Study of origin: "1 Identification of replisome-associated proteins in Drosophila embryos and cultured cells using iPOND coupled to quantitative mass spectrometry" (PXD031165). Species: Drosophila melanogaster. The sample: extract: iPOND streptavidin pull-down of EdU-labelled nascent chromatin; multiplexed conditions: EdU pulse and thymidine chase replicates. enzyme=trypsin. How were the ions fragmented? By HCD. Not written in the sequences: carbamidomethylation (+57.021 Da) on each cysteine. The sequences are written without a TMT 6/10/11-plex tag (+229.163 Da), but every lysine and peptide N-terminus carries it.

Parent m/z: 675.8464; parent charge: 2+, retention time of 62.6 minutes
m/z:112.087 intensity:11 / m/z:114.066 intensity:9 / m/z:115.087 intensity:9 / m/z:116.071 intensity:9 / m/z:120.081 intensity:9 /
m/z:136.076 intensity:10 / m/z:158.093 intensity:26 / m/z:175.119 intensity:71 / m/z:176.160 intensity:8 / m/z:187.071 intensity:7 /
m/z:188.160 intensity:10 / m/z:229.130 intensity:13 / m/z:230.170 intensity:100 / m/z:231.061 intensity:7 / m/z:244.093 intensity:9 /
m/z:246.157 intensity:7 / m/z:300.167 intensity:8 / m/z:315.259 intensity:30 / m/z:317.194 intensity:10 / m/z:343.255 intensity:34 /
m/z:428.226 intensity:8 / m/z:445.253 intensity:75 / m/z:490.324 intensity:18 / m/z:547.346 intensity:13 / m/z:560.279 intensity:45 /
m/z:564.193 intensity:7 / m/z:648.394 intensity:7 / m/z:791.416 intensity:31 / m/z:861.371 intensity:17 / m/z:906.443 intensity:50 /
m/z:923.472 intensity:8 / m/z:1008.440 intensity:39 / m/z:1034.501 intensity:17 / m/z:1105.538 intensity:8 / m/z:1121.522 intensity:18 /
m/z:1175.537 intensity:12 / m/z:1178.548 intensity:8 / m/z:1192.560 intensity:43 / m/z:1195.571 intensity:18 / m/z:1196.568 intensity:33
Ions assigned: y_1 +R (175.119); y_2 +A (246.157); y_3 +A (317.194); y_4 +Q (445.253); y_5 +D (560.279); y_8 +GED (861.371); y_9 +F (1008.440); b_1 +L (343.255); b_2 +F (490.324); b_3 +G (547.346); b_5 +ED (791.416); b_6 +D (906.443); b_7 +Q (1034.501); b_8 +A (1105.538); y_1-17 (158.093); y_2-17 (229.130); y_3-17 (300.167); y_4-17 (428.226); a_1 (315.259); int(GE) (187.071); int(DD) (231.061); int(DQ) (244.093); imm(R-17) (112.087); imm(F) (120.081); intact tag (230.170)
Match: LFGEDDQAAR
ID confidence: 99%
Chemical formula: C55[13C]4H92N15[15N]O20
Calculated monoisotopic mass: 1349.6778 Da
Explained intensity: 76%
Bond coverage: 8 of 9
Organism: Drosophila melanogaster
Order taken from the database: E4-D5